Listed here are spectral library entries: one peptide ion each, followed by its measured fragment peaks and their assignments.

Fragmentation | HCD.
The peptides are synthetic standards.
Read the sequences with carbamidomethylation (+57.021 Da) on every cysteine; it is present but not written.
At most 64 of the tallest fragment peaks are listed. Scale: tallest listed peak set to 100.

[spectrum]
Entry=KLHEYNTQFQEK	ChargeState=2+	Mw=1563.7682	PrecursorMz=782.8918
* 110.072  24 [H immonium]
* 120.080  6 [F immonium]
* 129.102  40 [y1-H2O]
* 130.086  7 [y1-NH3]
* 147.112  13 [y1]
* 178.220  8
* 224.175  7 [b2-H2O]
* 240.134  8
* 242.186  9 [b2]
* 249.098  7 [int(HE-H2O)]
* 251.150  16 [int(LH)]
* 258.145  21 [y2-H2O]
* 267.108  41 [int(HE)]
* 272.171  9
* 276.155  23 [y2]
* 341.219  31
* 361.236  14 [b3-H2O]
* 377.154  7
* 378.161  9
* 379.246  16 [b3]
* 380.192  9 [int(LHE)]
* 386.205  12 [y3-H2O]
* 387.186  18 [y3-NH3]
* 395.166  14
* 404.211  14 [y3]
* 467.205  9
* 507.753  18 [b8 2+]
* 508.283  10 [b4]
* 516.249  12
* 551.283  22 [y4]
* 581.291  7 [b9 2+]
* 644.794  8
* 653.304  15 [y10-H2O 2+]
* 653.787  19 [y10-NH3 2+]
* 662.302  100 [y10 2+]
* 679.339  7 [y5]
* 709.841  7 [b11 2+]
* 718.849  8 [y11 2+]
* 719.340  10
* 723.843  6
* 729.810  8
* 750.349  8
* 764.343  13
* 765.330  14
* 773.326  8
* 773.892  8 [prec-H2O 2+]
* 774.384  25 [prec-NH3 2+]
* 780.387  11 [y6]
* 785.404  7 [b6]
* 894.430  16 [y7]
* 947.418  6
* 1014.497  20 [b8]
* 1026.130  7
* 1037.634  6
* 1040.479  8 [y8-NH3]
* 1048.452  7
* 1057.495  48 [y8]
* 1161.572  21 [b9]
* 1169.501  11 [y9-NH3]
* 1186.532  49 [y9]
* 1289.644  11 [b10]
* 1323.587  18 [y10]
* 1324.603  18
* 1436.658  6 [y11]
Est. probability: 99%

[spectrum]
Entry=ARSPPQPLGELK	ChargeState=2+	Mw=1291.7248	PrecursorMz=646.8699
* 129.102  22 [y1-H2O]
* 130.086  9 [y1-NH3]
* 147.113  36 [y1]
* 173.092  6
* 185.127  5
* 187.144  18
* 201.087  9
* 211.120  14 [b2-NH3]
* 215.139  12
* 228.146  13 [b2]
* 242.186  6 [y2-H2O]
* 260.197  54 [y2]
* 288.155  8
* 315.178  18 [b3]
* 334.143  27
* 348.121  7
* 367.700  12 [b7 2+]
* 389.238  6 [y3]
* 397.206  14 [int(PLGE)]
* 424.247  10 [b8 2+]
* 446.260  24 [y4]
* 452.755  15 [b9 2+]
* 489.782  11 [y9 2+]
* 510.292  5 [int(PLGEL)]
* 515.268  6
* 517.276  26 [b10 2+]
* 530.232  5
* 538.259  8
* 547.265  13
* 573.819  10 [b11 2+]
* 609.348  5 [a6]
* 615.295  8
* 617.324  8
* 620.297  5
* 629.280  11
* 629.851  5
* 631.865  6
* 637.340  100 [b6]
* 637.867  32 [prec-H2O 2+]
* 638.356  54 [prec-NH3 2+]
* 642.328  5
* 656.397  43 [y6]
* 659.380  5
* 660.378  5
* 746.371  29
* 819.486  6 [a8]
* 834.446  5
* 847.479  21 [b8]
* 859.446  11
* 881.505  5 [y8]
* 904.507  13 [b9]
* 905.492  5
* 946.484  27
* 948.481  5
* 949.465  5
* 978.572  20 [y9]
* 1005.548  6 [a10]
* 1033.544  72 [b10]
* 1065.598  18 [y10]
* 1077.520  10
* 1079.502  8
* 1093.520  10
* 1118.632  7 [a11]
* 1146.626  33 [b11]
Est. probability: 99%

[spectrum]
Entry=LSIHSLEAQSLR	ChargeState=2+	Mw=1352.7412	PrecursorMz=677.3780
* 110.071  41 [H immonium]
* 166.061  3
* 173.129  9 [a2]
* 175.119  9 [y1]
* 178.134  3
* 183.149  2
* 201.123  10 [b2]
* 206.129  2
* 211.144  4
* 223.155  5 [int(IH-CO)]
* 225.098  11 [int(HS)]
* 234.124  2
* 251.150  9 [int(IH)]
* 288.203  2 [y2]
* 290.160  2
* 296.197  4 [b3-H2O]
* 302.162  2
* 320.172  4 [int(SIH-H2O)]
* 338.182  8 [int(SIH)]
* 348.165  2
* 366.178  3
* 375.235  5 [y3]
* 388.235  2
* 405.262  2
* 407.202  2
* 423.272  15 [a4]
* 425.214  2 [int(SIHS)]
* 433.257  3 [b4-H2O]
* 435.188  2
* 451.267  14 [b4]
* 467.226  2 [int(HSLE)]
* 487.239  5
* 503.295  4 [y4]
* 510.306  2 [a5]
* 511.773  34 [y9-H2O 2+]
* 520.288  6 [b5-H2O]
* 520.778  77 [y9 2+]
* 538.300  8 [b5]
* 568.315  6 [y10-H2O 2+]
* 574.331  19 [y5]
* 577.320  10 [y10 2+]
* 582.316  1
* 611.831  4 [y11-H2O 2+]
* 613.360  2
* 620.836  11 [y11 2+]
* 625.827  2
* 633.372  4 [b6-H2O]
* 648.856  2
* 651.374  2
* 659.370  3
* 668.373  18 [prec-H2O 2+]
* 703.374  26 [y6]
* 780.423  3 [b7]
* 816.458  34 [y7]
* 851.467  2 [b8]
* 885.478  5 [y8-H2O]
* 903.490  100 [y8]
* 913.474  3
* 973.469  2
* 1022.537  3 [y9-H2O]
* 1029.536  4
* 1040.548  30 [y9]
* 1153.665  3
* 1240.661  2 [y11]
Est. probability: 99%

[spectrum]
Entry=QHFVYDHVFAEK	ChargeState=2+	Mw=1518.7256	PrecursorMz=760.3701
* 110.071  44 [H immonium]
* 120.081  8 [F immonium]
* 129.102  12 [y1-H2O]
* 130.087  9 [y1-NH3]
* 147.113  15 [y1]
* 166.062  4
* 176.082  7
* 204.077  7
* 209.140  6 [int(HV-CO)]
* 219.114  6 [int(FA)]
* 219.149  6 [int(FV-CO)]
* 220.119  33
* 221.103  43
* 225.099  4 [int(DH-CO)]
* 237.135  7 [int(HV)]
* 240.134  5
* 247.144  7 [int(FV)]
* 248.114  35 [b2-H2O]
* 249.098  100 [b2-NH3]
* 253.093  8 [int(DH)]
* 257.139  4 [int(HF-CO)]
* 258.145  16 [y2-H2O]
* 266.125  18 [b2]
* 276.155  10 [y2]
* 285.135  7 [int(HF)]
* 347.192  14 [y3]
* 352.164  9 [int(DHV)]
* 366.193  6
* 368.170  5
* 384.204  4 [int(HFV)]
* 395.183  10 [b3-H2O]
* 396.166  38 [b3-NH3]
* 413.194  14 [b3]
* 416.156  18 [int(YDH)]
* 441.206  5
* 455.199  15 [b7-H2O 2+]
* 455.701  16 [b7-NH3 2+]
* 467.241  8
* 487.232  10
* 494.259  32 [y4]
* 495.244  14
* 499.229  4 [int(DHVF)]
* 505.233  4 [b8-NH3 2+]
* 515.224  19 [int(VYDH)]
* 584.290  4
* 586.299  5
* 593.329  8 [y5]
* 614.294  8
* 634.298  13
* 658.305  3
* 662.293  22
* 730.390  9 [y6]
* 733.356  8
* 772.342  19 [b6-H2O]
* 773.332  17 [b6-NH3]
* 845.416  4 [y7]
* 881.401  4
* 882.394  5
* 908.432  4
* 909.407  8 [b7-H2O]
* 910.394  10
* 1008.477  7 [y8]
* 1107.548  5 [y9]
* 1254.614  4 [y10]
Est. probability: 99%

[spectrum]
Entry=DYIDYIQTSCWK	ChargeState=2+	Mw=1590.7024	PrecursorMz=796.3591
* 120.080  6
* 129.102  8 [y1-H2O]
* 130.086  4 [y1-NH3]
* 136.076  17 [Y immonium]
* 147.112  8 [y1]
* 168.674  2
* 210.569  2
* 215.139  4
* 227.103  3
* 229.118  6 [int(ID)]
* 233.091  5
* 242.150  6 [int(IQ)]
* 244.167  4
* 248.070  3 [int(SC)]
* 249.160  8 [int(YI-CO)]
* 251.103  100 [a2]
* 277.155  7 [int(YI)]
* 278.440  2
* 279.097  72 [b2]
* 304.665  3
* 319.121  4 [int(CW-CO)]
* 325.047  3
* 333.191  12 [y2]
* 340.187  5
* 346.177  3
* 347.117  3 [int(CW)]
* 364.188  4 [a3]
* 374.173  4 [b3-H2O]
* 392.182  22 [b3]
* 393.133  3
* 394.127  7
* 397.141  5
* 487.248  3
* 489.200  3 [b4-H2O]
* 493.220  15 [y3]
* 507.207  19 [b4]
* 557.199  5
* 572.246  3
* 580.256  25 [y4]
* 624.271  3
* 642.273  4 [a5]
* 650.414  3
* 663.290  4 [y5-H2O]
* 668.417  10
* 670.272  5 [b5]
* 681.301  22 [y5]
* 682.313  7
* 754.414  3
* 787.876  4
* 791.345  7 [y6-H2O]
* 792.333  22 [y6-NH3]
* 809.362  33 [y6]
* 852.995  3
* 922.445  29 [y7]
* 940.483  3
* 1007.737  3
* 1050.545  2
* 1081.789  3
* 1085.506  20 [y8]
* 1119.559  2
* 1182.531  5 [y9-H2O]
* 1183.512  7 [y9-NH3]
* 1200.534  40 [y9]
* 1313.621  10 [y10]
Est. probability: 99%